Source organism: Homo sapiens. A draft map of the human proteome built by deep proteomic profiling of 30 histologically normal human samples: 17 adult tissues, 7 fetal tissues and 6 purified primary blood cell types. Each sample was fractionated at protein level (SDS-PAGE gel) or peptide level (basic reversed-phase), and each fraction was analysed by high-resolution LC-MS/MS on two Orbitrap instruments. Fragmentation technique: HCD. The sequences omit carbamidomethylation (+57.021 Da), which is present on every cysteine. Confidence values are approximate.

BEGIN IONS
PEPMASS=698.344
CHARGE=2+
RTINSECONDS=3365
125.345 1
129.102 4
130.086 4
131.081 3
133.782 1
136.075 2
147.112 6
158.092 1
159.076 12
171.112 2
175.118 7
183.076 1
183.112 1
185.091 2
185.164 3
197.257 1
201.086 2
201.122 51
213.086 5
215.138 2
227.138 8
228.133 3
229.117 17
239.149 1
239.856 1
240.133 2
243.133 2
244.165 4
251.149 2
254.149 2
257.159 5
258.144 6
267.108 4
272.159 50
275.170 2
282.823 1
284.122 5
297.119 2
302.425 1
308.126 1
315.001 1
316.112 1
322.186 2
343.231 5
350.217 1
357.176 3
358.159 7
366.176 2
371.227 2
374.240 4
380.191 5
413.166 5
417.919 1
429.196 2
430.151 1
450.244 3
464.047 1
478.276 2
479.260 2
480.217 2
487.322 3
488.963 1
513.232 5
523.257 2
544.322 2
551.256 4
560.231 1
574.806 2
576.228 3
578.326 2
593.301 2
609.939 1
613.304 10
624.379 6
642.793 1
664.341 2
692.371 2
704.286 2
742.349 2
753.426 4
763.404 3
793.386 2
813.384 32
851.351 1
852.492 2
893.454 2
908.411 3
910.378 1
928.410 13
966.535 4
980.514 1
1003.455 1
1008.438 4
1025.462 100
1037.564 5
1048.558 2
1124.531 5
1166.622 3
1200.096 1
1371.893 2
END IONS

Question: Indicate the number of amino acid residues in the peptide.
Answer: 12 residues in total.

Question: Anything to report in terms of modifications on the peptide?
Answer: No, there is none to report.

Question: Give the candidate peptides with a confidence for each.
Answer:
* TGLVPDAEYQFR (prob. 99%)

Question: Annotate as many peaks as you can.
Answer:
175.118  y1
322.186  y2
450.244  y3
613.304  y4
742.349  y5
813.384  y6
928.410  y7
1025.462  y8
513.232  y8++
1124.531  y9
159.076  b2
272.159  b3
371.227  b4
158.092  y1-NH3
1008.438  y8-NH3
254.149  b3-H2O
131.081  a2
244.165  a3
343.231  a4
171.112  internal GL
183.076  internal AE-H2O
185.091  internal PD-CO
201.086  internal AE
213.086  internal PD
284.122  internal PDA
316.112  internal DAE
413.166  internal PDAE
576.228  internal PDAEY
704.286  internal PDAEYQ
136.075  Imm-Y